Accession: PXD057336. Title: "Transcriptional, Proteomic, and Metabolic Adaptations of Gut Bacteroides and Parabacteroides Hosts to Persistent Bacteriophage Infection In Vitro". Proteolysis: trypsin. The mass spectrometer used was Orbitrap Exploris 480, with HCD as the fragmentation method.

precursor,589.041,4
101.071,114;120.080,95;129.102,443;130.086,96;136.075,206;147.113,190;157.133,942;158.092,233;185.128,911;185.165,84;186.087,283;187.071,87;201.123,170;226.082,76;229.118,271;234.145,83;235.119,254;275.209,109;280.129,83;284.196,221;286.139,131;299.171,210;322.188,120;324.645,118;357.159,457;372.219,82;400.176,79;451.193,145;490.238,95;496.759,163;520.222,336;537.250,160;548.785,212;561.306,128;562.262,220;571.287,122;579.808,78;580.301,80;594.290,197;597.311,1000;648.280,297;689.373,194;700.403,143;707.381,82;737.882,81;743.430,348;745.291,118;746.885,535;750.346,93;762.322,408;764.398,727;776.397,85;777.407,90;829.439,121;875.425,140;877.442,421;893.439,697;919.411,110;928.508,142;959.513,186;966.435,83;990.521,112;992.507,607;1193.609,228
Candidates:
1) C(+57.02)PVYQNVDALPHTDPEEIKK: 99%
PTMs: carbamidomethylation on C1
Formula: C103H161N27O34S
Calculated mass: 2352.1420 Da
Intensity explained: 39%
Cleavages seen: 12 of 19
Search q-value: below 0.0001
Neutral mass: 2352.135 Da
Order not fixed by the main ion series: C1-V3, A9-L10, T13-D14, P15-I18
Fragment matches:
101.071,114 <imm. Q>;120.080,95 <unassigned>;129.102,443 <y1-H2O>;130.086,96 <y1-NH3>;136.075,206 <imm. Y>;147.113,190 <y1>;157.133,942 <unassigned>;158.092,233 <unassigned>;185.128,911 <unassigned>;185.165,84 <unassigned>;186.087,283 <unassigned>;187.071,87 <unassigned>;201.123,170 <unassigned>;226.082,76 <unassigned>;229.118,271 <unassigned>;234.145,83 <unassigned>;235.119,254 <unassigned>;275.209,109 <y2>;280.129,83 <unassigned>;284.196,221 <unassigned>;286.139,131 <VDA internal>;299.171,210 <unassigned>;322.188,120 <unassigned>;324.645,118 <unassigned>;357.159,457 <b3>;372.219,82 <y6 2+>;400.176,79 <unassigned>;451.193,145 <PHTD internal>;490.238,95 <unassigned>;496.759,163 <unassigned>;520.222,336 <b4>;537.250,160 <unassigned>;548.785,212 <y9 2+>;561.306,128 <unassigned>;562.262,220 <unassigned>;571.287,122 <unassigned>;579.808,78 <unassigned>;580.301,80 <unassigned>;594.290,197 <unassigned>;597.311,1000 <y10 2+>;648.280,297 <b5>;689.373,194 <y12 2+>;700.403,143 <unassigned>;707.381,82 <unassigned>;737.882,81 <y13-H2O 2+>;743.430,348 <y6>;745.291,118 <b6-NH3>;746.885,535 <y13 2+>;750.346,93 <unassigned>;762.322,408 <b6>;764.398,727 <unassigned>;776.397,85 <unassigned>;777.407,90 <unassigned>;829.439,121 <unassigned>;875.425,140 <unassigned>;877.442,421 <unassigned>;893.439,697 <unassigned>;919.411,110 <unassigned>;928.508,142 <unassigned>;959.513,186 <y8>;966.435,83 <unassigned>;990.521,112 <unassigned>;992.507,607 <unassigned>;1193.609,228 <y10>
Likely co-fragmented peptide: AIVEGINM(+15.99)VSK, charge 2, m/z 588.82; its peaks: 185.128 [b2]; 234.145 [y2]; 284.196 [b3]; 594.290 [y5]; 764.398 [y7]; 893.439 [y8]; 992.507 [y9]